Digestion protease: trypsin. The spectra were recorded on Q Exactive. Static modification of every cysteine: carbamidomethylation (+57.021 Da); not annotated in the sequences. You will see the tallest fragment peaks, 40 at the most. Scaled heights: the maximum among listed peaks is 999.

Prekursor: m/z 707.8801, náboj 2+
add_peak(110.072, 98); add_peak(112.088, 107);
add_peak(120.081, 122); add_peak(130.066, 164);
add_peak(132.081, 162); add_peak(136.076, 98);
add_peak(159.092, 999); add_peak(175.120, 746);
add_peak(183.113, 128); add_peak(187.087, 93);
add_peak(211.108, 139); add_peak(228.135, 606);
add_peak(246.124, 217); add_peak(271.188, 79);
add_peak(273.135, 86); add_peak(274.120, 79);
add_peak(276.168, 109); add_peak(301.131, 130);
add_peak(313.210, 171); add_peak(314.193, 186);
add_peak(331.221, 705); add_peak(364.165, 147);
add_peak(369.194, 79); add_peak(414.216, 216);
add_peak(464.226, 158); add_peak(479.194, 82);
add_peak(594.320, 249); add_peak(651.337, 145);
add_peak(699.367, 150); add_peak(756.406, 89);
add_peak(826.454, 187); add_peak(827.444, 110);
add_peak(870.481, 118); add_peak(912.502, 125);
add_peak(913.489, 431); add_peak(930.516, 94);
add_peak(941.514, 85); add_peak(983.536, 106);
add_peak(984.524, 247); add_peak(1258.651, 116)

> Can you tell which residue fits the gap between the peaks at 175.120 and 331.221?
A gap of 156.101 fits arginine (R), residue mass 156.101.

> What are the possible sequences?
LNWASGGGLIDRR
Chance of being right: 0.99

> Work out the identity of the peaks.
{"imm(W)": 159.092, "y1": 175.120, "y2": 331.221, "b2": 228.135, "y9-NH3": 913.489, "y11 2+": 594.320, "y10-NH3": 984.524, "b3": 414.216, "y8-NH3": 826.454, "y2-NH3": 314.193, "y2-H2O": 313.210, "parent-NH3 2+": 699.367, "y12 2+": 651.337, "b2-NH3": 211.108, "int(NW)": 301.131, "y9-H2O": 912.502, "imm(R-NH3)": 112.088, "y10-H2O": 983.536, "y9": 930.516, "int(NW-CO)": 273.135}

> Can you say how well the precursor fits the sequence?
The error is -1.4 ppm relative to the theoretical m/z of 707.8811.

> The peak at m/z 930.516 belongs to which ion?
m/z 930.516 = y9; the last 9 residues (SGGGLIDRR), charge 1+.